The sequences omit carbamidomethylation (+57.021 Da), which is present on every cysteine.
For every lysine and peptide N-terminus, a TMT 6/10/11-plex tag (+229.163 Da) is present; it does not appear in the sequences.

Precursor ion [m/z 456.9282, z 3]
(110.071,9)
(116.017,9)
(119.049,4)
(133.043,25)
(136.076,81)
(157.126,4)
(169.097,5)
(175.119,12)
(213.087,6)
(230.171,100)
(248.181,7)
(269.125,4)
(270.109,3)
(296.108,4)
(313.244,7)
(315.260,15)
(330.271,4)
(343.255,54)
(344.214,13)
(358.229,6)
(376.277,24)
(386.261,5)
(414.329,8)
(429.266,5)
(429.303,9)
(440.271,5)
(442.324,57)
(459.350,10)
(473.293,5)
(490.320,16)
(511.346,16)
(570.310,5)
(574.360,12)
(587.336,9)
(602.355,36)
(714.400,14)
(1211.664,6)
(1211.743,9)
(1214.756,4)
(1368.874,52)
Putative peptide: LVCYNNK
Reliability: confident, 99%
Modifications: only the fixed ones; Molecular formula: C55[13C]8H103N13[15N]2O16S; Protein: Junctional adhesion molecule A (F11R, Q9Y624); Location: 72-78; Stretches of unproven order: Y4-N5
Peak assignments:
133.043  C(cam) immonium
136.076  Y immonium
230.171  tag ion
315.260  a1
343.255  b1
376.277  y1
414.329  a2
442.324  b2
473.293  y2-NH3
490.320  y2
574.360  a3
587.336  y3-NH3
602.355  b3

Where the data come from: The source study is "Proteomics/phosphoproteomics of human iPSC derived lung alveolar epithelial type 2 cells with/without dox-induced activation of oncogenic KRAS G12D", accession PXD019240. Sample organism: Homo sapiens. The sample: strain: iPSC line with NKX2-1 GFP and SFTPC tdTomato reporters; material: iPSC-derived alveolar epithelial type 2 cells; genotype: doxycycline-inducible KRAS G12D in AAVS1; extract: whole proteome; tmt mix: doxycycline vs vehicle. Enzyme: trypsin. Acquisition was done on Q Exactive HF-X. The peak lists were processed by MaxQuant, which moves fragments of known charge to their 1+ m/z.